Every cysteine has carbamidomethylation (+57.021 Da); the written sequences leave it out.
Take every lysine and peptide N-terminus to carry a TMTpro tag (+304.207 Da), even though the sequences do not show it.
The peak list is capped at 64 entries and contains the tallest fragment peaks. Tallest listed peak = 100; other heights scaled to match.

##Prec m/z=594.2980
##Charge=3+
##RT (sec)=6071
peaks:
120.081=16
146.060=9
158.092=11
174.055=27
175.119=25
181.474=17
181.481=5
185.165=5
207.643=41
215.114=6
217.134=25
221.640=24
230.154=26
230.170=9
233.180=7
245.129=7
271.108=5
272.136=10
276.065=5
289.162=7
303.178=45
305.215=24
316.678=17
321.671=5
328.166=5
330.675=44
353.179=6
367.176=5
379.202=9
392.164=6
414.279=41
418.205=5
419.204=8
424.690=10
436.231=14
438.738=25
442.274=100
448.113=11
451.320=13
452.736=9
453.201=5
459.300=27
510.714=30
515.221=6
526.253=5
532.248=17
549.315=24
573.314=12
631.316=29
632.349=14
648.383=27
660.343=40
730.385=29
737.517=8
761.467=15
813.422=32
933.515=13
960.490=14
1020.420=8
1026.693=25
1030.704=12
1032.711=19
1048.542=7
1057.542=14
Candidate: HMCDGDIVIFNR
Confidence: 99%
Alternative assignments: n/a
Error: +0.0 ppm | Observed mass: 1779.872 Da | Order not shown by the fragments: none
Fragment matches: [(120.081, "imm. F"), (158.092, "y_1-NH3"), (175.119, "y_1"), (221.640, "b_1++"), (272.136, "y_2-NH3"), (289.162, "y_2"), (305.215, "cleaved tag"), (367.176, "b_3++"), (414.279, "a_1"), (419.204, "y_3-NH3"), (424.690, "b_4++"), (436.231, "y_3"), (442.274, "b_1"), (448.113, "int CDGD"), (453.201, "b_5++"), (510.714, "b_6++"), (549.315, "y_4"), (573.314, "b_2"), (648.383, "y_5"), (761.467, "y_6"), (933.515, "y_8"), (1020.420, "b_6"), (1048.542, "y_9")]

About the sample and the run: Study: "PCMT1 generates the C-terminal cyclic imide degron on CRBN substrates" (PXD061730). The study's record names Homo sapiens and Mus musculus. Protease used: trypsin. Spectra were recorded on Orbitrap Eclipse using HCD fragmentation.